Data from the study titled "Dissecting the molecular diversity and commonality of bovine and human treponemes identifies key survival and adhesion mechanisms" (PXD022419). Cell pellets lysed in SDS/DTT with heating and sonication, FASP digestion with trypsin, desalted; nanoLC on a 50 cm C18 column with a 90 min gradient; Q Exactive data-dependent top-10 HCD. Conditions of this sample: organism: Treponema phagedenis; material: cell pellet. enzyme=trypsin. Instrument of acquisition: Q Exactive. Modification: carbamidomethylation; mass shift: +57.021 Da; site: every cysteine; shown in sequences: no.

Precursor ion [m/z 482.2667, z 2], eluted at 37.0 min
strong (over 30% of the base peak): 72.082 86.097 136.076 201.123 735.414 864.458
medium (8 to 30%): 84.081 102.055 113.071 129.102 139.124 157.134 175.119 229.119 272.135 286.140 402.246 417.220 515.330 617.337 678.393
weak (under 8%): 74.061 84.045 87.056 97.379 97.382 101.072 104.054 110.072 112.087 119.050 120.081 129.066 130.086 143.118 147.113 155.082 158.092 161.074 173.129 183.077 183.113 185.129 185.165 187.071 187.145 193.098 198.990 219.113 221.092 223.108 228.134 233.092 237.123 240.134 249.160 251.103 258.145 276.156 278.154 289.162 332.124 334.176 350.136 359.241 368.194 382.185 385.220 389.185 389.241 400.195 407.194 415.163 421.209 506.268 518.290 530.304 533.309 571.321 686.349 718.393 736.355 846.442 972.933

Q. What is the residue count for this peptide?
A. The peptide is 8 residues long.

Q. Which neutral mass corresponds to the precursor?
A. 962.519 Da, calculated as (m/z − 1.00728) × 2.

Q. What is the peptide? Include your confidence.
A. VEGYILNR
Confidence: very high
Competing matches: none

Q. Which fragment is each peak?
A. 735.414 -> y6+ | 72.082 -> imm(V) | 136.076 -> imm(Y) | 201.123 -> a2+ | 86.097 -> imm(L/I) | 864.458 -> y7+ | 515.330 -> y4+ | 229.119 -> b2+ | 402.246 -> y3+ | 175.119 -> y1+ | 102.055 -> imm(E) | 286.140 -> b3+ | 678.393 -> y5+ | 272.135 -> y2-NH3+ | 289.162 -> y2+ | 846.442 -> y7-H2O+ | 334.176 -> GYI internal | 385.220 -> y3-NH3+ | 84.045 -> imm(E-H2O) | 718.393 -> y6-NH3+ | 193.098 -> GY-CO internal | 158.092 -> y1-NH3+ | 221.092 -> GY internal | 350.136 -> EGY internal | 258.145 -> a3+ | 112.087 -> imm(R-NH3) | 187.071 -> EG internal | 332.124 -> EGY-H2O internal | 228.134 -> LN internal | 87.056 -> imm(N)

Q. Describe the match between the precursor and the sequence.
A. +0.3 ppm, based on a calculated m/z of 482.2665.

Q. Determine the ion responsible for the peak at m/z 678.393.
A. m/z 678.393: y5+, the last 5 residues (YILNR), charge 1+.

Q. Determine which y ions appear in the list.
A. y1, y2, y3, y4, y5, y6 and y7.